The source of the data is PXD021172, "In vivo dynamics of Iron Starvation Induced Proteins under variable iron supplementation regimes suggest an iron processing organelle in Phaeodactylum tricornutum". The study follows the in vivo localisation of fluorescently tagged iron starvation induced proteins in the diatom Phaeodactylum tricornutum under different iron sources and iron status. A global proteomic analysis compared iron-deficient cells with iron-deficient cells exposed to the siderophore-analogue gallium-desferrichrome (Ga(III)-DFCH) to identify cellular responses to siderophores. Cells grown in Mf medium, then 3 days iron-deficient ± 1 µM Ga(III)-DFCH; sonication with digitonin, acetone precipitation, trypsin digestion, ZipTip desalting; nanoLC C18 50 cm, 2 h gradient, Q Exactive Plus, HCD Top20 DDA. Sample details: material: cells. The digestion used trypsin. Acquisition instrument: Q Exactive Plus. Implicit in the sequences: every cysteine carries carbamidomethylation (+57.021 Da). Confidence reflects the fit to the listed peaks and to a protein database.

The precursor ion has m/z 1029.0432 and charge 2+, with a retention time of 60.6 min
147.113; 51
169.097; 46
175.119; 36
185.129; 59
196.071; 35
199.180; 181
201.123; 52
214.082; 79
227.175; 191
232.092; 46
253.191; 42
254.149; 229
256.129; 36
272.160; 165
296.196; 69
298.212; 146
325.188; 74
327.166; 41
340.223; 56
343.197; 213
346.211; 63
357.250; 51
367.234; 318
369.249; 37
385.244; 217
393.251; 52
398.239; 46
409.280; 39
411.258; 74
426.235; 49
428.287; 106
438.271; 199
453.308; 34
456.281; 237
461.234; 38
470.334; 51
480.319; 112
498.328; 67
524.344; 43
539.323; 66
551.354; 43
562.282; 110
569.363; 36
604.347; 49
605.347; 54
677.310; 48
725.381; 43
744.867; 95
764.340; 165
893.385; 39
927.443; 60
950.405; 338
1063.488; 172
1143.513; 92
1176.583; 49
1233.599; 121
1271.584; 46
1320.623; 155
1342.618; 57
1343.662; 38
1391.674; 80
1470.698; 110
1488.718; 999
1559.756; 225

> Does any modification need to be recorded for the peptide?
None to report.

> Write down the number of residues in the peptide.
Peptide length = 21 residues.

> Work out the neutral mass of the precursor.
In daltons, 2056.072, from (m/z − 1.00728) × 2.

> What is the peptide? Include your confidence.
LIASLAPASGLLGESDTDQAK
ID confidence: secure

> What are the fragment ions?
147.113 y1 | 346.211 y3 | 461.234 y4 | 562.282 y5 | 677.310 y6 | 764.340 y7 | 893.385 y8 | 950.405 y9 | 1063.488 y10 | 1176.583 y11 | 1233.599 y12 | 1320.623 y13 | 1391.674 y14 | 1488.718 y15 | 744.867 y15^2+ | 1559.756 y16 | 227.175 b2 | 298.212 b3 | 385.244 b4 | 498.328 b5 | 569.363 b6 | 201.123 y2-NH3 | 1470.698 y15-H2O | 367.234 b4-H2O | 480.319 b5-H2O | 551.354 b6-H2O | 199.180 a2 | 357.250 a4 | 470.334 a5 | 169.097 int(AP) | 185.129 int(IA) | 254.149 int(IAS-H2O) | 256.129 int(PAS) | 272.160 int(IAS) | 327.166 int(APAS) | 343.197 int(ASLA) | 426.235 int(PASGL)

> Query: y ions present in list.
y1, y3, y4, y5, y6, y7, y8, y9, y10, y11, y12, y13, y14, y15 and y16.